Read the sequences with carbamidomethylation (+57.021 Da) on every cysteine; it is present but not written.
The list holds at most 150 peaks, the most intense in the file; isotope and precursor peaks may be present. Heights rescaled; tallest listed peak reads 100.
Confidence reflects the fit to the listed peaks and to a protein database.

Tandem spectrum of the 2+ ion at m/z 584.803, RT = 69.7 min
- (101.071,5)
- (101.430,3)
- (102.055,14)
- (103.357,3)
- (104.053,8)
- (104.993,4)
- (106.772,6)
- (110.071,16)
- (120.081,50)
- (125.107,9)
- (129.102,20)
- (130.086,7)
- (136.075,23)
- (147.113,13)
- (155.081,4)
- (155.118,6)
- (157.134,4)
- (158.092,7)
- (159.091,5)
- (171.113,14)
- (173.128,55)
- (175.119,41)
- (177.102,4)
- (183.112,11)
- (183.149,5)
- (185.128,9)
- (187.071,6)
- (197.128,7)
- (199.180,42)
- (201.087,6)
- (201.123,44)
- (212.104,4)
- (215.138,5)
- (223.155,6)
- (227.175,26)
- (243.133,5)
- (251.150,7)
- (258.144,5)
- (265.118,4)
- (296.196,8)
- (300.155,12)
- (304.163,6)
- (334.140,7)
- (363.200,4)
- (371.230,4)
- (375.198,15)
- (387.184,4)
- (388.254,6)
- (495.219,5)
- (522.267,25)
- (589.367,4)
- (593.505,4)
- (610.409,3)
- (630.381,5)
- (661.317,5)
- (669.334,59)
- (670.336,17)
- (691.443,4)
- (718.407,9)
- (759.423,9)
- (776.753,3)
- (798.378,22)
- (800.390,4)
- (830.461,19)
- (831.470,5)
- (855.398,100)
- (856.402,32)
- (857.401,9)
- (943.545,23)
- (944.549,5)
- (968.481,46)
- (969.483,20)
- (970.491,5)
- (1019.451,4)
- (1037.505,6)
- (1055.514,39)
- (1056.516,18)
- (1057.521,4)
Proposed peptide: LSLGEFFAER
Estimated confidence: very high, 99%
PTMs: none; Molecular formula: C54H81N13O16; Monoisotopic mass: 1167.5924 Da; Matched intensity: 66%; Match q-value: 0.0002
Annotated peaks:
  102.06 immonium E
  120.08 immonium F
  158.09 y1-NH3
  171.11 internal LG
  173.13 a2
  175.12 y1
  183.11 b2-H2O
  187.07 internal GE
  201.09 internal AE
  201.12 b2
  258.14 internal SLG
  296.20 b3-H2O
  300.16 internal LGE
  304.16 y2
  334.14 internal GEF
  371.23 b4
  375.20 y3
  387.18 internal SLGE
  495.22 internal EFFA
  522.27 y4
  669.33 y5
  670.34 y5 iso1
  798.38 y6
  855.40 y7
  856.40 y7 iso1
  857.40 y7 iso2
  968.48 y8
  969.48 y8 iso1
  970.49 y8 iso2
  1037.51 y9-H2O
  1055.51 y9
  1056.52 y9 iso1
  1057.52 y9 iso2
Probable co-eluting peptide: ILLAELEQLK [z=2] - y1 147.11, b2 227.18, y3 388.25, y5 630.38, y6 759.42, y7 830.46, y8 943.55

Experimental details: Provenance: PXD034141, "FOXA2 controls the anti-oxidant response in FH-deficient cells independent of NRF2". Organism of origin: Mus musculus. The sample: strain: Fh1-/- clone 1 cell line; material: cells; genotype: Fh1 knockout; time: 48 hours culture; extract: RIME immunoprecipitation, on-bead tryptic digest. Cleavage enzyme: trypsin. Acquisition: HCD on Q Exactive HF.